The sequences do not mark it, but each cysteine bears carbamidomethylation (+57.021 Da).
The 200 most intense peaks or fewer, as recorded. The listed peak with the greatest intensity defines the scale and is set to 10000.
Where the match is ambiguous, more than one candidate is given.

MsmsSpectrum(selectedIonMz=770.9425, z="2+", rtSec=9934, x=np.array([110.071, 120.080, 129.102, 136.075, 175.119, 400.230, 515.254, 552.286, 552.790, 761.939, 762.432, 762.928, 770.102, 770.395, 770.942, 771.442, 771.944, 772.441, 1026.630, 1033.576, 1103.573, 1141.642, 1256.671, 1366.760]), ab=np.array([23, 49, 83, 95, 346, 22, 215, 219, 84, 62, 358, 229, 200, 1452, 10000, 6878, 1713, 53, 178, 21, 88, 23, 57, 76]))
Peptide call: KRDDLQEAIALLR
Reliability: very likely
Mass error: -1.8 ppm | Taxon: Pseudomonas putida | Order not shown by the fragments: K1-R2, L5-L12
Matched peaks:
| m/z | ion |
|---|---|
| 770.942 | prec^2+ |
| 771.442 | prec^2+ iso1 |
| 771.944 | prec^2+ iso2 |
| 762.432 | prec-NH3^2+ |
| 175.119 | y_1 |
| 762.928 | prec-NH3^2+ iso1 |
| 515.254 | b_4 |
| 1026.630 | y_9 |
| 1366.760 | b_12 |
| 761.939 | prec-H2O^2+ |
| 1256.671 | y_11 |
| 772.441 | prec^2+ iso3 |
| 1141.642 | y_10 |
| 400.230 | b_3 |

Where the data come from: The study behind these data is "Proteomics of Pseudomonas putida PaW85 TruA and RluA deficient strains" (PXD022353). This one is from Pseudomonas putida KT2440. Sample details: strain: PaW85 (KT2440 isogenic); material: whole cells; genotype: rluA deletion; medium: M9 glucose + casamino acids; time: mid-log phase. Digestion of the proteins employed trypsin. Recorded on LTQ Orbitrap XL.